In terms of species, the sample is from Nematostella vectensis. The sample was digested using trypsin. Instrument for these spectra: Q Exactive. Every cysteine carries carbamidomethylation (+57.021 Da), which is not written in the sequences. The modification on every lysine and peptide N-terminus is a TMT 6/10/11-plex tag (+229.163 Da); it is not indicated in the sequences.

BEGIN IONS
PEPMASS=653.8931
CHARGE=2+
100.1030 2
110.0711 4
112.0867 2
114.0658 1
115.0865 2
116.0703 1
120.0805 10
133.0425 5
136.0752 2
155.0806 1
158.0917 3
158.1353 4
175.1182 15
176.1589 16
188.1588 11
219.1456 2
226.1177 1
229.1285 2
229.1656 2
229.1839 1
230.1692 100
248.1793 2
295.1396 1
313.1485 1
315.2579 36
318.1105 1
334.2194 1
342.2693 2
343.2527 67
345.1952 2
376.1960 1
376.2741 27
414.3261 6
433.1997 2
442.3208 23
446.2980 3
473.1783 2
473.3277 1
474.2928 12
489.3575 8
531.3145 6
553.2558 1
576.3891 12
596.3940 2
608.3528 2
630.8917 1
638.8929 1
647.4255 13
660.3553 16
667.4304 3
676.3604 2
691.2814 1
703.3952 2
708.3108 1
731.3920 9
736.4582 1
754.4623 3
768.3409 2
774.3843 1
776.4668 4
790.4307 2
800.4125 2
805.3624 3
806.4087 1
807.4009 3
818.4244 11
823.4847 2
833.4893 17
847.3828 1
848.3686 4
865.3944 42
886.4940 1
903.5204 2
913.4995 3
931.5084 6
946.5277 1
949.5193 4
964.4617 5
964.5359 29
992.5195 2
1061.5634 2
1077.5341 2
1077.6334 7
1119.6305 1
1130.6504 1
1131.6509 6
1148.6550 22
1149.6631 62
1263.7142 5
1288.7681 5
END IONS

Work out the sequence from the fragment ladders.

The neutral mass of the precursor (m/z 653.8931, 2+) is 1305.772 Da.

For the y series, read from the C-terminus and start from water plus a proton (19.018):
y1 376.2741: +357.2563 = K(+229.16)
y2 489.3575: +113.0834 = L/I
y3 576.3891: +87.0316 = S
y4 647.4255: +71.0364 = A
y5 776.4668: +129.0413 = E
y6 833.4893: +57.0225 = G
y7 964.5359: +131.0466 = M
Beyond the last y ion, up to the whole peptide (MH+): 342.24 = L/I with the terminal +229.16

In the b series, reading runs from the N-terminus and begins at a proton (1.007):
b1 343.2527: +342.2454 = L/I with the terminal +229.16
b2 474.2928: +131.0401 = M
b3 531.3145: +57.0217 = G
b4 660.3553: +129.0408 = E
b5 731.3920: +71.0367 = A
b6 818.4244: +87.0324 = S
b7 931.5084: +113.0840 = L/I
From the final b ion to the full peptide (MH+, water subtracted): 357.26 = K(+229.16)

Match: IMGEASLK, calculated mass 1305.773 Da. Note that the steps do not separate L from I.

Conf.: 99%
What each peak is: 376.2741 [y(1)]; 489.3575 [y(2)]; 576.3891 [y(3)]; 647.4255 [y(4)]; 776.4668 [y(5)]; 833.4893 [y(6)]; 964.5359 [y(7)]; 343.2527 [b(1)]; 474.2928 [b(2)]; 531.3145 [b(3)]; 660.3553 [b(4)]; 731.3920 [b(5)]; 818.4244 [b(6)]; 931.5084 [b(7)]; 800.4125 [b(6)-H2O]; 913.4995 [b(7)-H2O]; 315.2579 [a(1)]; 446.2980 [a(2)]; 703.3952 [a(5)]; 790.4307 [a(6)]; 318.1105 [internal MGE]; 230.1692 [tag ion]